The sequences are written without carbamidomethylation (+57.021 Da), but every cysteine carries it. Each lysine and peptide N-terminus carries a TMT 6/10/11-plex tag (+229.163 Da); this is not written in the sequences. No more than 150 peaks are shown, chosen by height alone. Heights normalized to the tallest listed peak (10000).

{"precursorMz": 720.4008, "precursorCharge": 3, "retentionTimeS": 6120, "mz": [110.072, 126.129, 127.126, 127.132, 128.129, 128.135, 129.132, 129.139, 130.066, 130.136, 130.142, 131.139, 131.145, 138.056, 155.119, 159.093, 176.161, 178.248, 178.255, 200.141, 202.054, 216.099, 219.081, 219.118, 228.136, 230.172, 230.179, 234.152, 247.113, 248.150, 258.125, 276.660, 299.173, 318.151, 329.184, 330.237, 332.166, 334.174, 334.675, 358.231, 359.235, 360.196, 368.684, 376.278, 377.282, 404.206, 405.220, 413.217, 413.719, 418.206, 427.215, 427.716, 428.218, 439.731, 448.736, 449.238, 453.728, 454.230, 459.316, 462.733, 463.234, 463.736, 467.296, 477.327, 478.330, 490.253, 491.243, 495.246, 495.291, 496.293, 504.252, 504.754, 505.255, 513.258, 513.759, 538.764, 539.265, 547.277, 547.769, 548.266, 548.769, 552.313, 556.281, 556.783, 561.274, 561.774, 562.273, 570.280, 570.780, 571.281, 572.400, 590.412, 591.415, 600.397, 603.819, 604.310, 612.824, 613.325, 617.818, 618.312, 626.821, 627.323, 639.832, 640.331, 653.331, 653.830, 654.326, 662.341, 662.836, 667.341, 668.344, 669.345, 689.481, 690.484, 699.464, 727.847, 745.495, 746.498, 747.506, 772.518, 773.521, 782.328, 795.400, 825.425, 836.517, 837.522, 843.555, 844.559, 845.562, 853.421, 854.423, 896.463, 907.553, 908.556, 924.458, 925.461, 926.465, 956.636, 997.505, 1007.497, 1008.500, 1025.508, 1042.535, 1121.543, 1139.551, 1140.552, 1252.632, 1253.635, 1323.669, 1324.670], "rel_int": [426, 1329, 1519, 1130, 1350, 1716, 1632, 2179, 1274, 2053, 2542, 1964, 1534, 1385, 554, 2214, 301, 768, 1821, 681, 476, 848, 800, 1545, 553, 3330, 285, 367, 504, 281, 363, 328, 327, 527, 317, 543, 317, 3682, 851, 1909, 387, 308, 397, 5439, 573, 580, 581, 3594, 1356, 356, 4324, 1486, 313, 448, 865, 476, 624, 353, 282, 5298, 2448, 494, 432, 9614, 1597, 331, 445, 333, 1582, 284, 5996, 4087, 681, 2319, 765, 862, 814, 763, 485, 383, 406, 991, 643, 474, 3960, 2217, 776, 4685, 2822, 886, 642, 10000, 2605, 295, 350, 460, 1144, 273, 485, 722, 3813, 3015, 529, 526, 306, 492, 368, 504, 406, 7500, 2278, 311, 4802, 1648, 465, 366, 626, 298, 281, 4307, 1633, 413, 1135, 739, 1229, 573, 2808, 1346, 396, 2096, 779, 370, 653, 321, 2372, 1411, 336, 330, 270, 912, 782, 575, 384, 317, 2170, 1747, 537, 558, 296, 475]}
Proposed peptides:
  QHGDWATNLAM[Oxidation]VLTK, 99%
Modifications: oxidation on M11 | Molecular formula: C90[13C]8H157N23[15N]2O27S | Theoretical neutral mass: 2158.1611 Da | Protein's organism: Desulfitobacterium hafniense
Fragment annotation: immonium H 110.072, reporter 126.129, reporter 127.126, reporter 127.132, reporter 128.129, reporter 128.135, reporter 129.132, reporter 129.139, reporter 130.136, reporter 130.142, reporter 131.139, reporter 131.145, immonium W 159.093, int. NL-28 200.141, int. TN 216.099, int. AM[Oxidation] 219.081, int. M[Oxidation]V-28 219.118, int. NL 228.136, whole tag 230.172, int. M[Oxidation]V 247.113, b2^2 248.150, int. WA 258.125, b3^2 276.660, int. NLA 299.173, int. AM[Oxidation]V 318.151, int. TNL 329.184, a1 330.237, int. LAM[Oxidation] 332.166, b4^2 334.174, b4^2 iso1 334.675, b1 358.231, b1 iso1 359.235, int. M[Oxidation]VL 360.196, y1 376.278, y1 iso1 377.282, b5-18^2 418.206, b5^2 427.215, b5^2 iso1 427.716, b5^2 iso2 428.218, b6-18^2 453.728, b6-18^2 iso1 454.230, y2-18 459.316, b6^2 462.733, b6^2 iso1 463.234, b6^2 iso2 463.736, a2 467.296, y2 477.327, y2 iso1 478.330, b2 495.291, b2 iso1 496.293, b7-18^2 504.252, b7-18^2 iso1 504.754, b7-18^2 iso2 505.255, b7^2 513.258, b7^2 iso1 513.759, b3 552.313, b8-18^2 561.274, b8-18^2 iso1 561.774, b8-18^2 iso2 562.273, b8^2 570.280, b8^2 iso1 570.780, b8^2 iso2 571.281, y3-18 572.400, y3 590.412, y3 iso1 591.415, b9-18^2 617.818, b9-17^2 618.312, b9^2 626.821, b9^2 iso1 627.323, b10-18^2 653.331, b10-17^2 653.830, b10-17^2 iso1 654.326, b10^2 662.341, b4 667.341, b4 iso1 668.344, b4 iso2 669.345, y4 689.481, y4 iso1 690.484, y5-64 772.518, y5-64 iso1 773.521, a5 825.425, y5 836.517, y5 iso1 837.522, y6-64 843.555, y6-64 iso1 844.559, y6-64 iso2 845.562, b5 853.421, b5 iso1 854.423, a6 896.463, y6 907.553, y6 iso1 908.556, b6 924.458, b6 iso1 925.461, b6 iso2 926.465, y7-64 956.636, b7-18 1007.497, b7-18 iso1 1008.500, b7 1025.508, b8-18 1121.543, b8 1139.551, b8 iso1 1140.552, b9 1252.632, b9 iso1 1253.635, b10 1323.669, b10 iso1 1324.670

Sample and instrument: Organism: Desulfitobacterium hafniense DCB-2. Conditions of this sample: strain: DCB-2; material: cells; extract: OFF-Gel peptide fraction; fraction: 09. Protease: trypsin. Spectra were recorded on Orbitrap Fusion Lumos using HCD fragmentation.